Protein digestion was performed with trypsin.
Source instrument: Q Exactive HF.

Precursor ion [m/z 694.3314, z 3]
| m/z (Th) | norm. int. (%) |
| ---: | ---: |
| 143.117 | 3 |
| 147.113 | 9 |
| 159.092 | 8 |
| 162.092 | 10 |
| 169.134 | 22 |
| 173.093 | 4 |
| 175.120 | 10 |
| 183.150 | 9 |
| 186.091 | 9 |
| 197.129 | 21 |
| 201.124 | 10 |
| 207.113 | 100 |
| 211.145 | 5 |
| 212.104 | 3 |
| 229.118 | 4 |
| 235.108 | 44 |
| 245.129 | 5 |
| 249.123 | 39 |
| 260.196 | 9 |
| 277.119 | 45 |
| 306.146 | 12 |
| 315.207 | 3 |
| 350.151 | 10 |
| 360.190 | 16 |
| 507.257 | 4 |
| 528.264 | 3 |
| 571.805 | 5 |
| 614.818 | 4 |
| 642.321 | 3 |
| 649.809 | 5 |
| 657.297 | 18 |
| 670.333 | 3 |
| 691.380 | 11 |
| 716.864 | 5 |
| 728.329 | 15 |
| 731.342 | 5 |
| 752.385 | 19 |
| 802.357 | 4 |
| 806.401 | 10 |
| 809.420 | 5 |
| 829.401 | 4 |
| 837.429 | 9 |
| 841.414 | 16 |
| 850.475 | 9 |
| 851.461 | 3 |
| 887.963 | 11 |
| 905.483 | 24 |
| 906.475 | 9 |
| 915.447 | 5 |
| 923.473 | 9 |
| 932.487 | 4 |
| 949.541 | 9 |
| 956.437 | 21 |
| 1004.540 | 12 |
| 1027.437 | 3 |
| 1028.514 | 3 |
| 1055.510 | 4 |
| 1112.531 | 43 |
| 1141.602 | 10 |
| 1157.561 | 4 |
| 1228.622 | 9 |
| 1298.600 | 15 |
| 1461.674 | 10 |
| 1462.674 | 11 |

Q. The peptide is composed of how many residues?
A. 17 residues.

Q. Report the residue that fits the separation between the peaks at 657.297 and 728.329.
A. Measured gap 71.032 versus residue mass 71.037: a match to alanine (A).

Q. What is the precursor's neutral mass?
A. In daltons, 2079.972, from (m/z − 1.00728) × 3.

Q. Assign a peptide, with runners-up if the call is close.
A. {"FEFPVYWGVDLASEHER": "very strong, 99%"}

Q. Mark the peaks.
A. immonium W at 159.09, y(1) at 175.12, a(2) at 249.12, b(2) at 277.12, internal PVY at 360.19, internal FPVY at 507.26, y(9)++ at 528.26, y(11)++ at 649.81, y(5) at 657.30, y(6) at 728.33, y(12)++ at 731.34, y(14)++ at 829.40, y(7) at 841.41, y(8) at 956.44, y(9) at 1055.51, y(10) at 1112.53, y(11) at 1298.60, y(12) at 1461.67, y(12) M+1 at 1462.67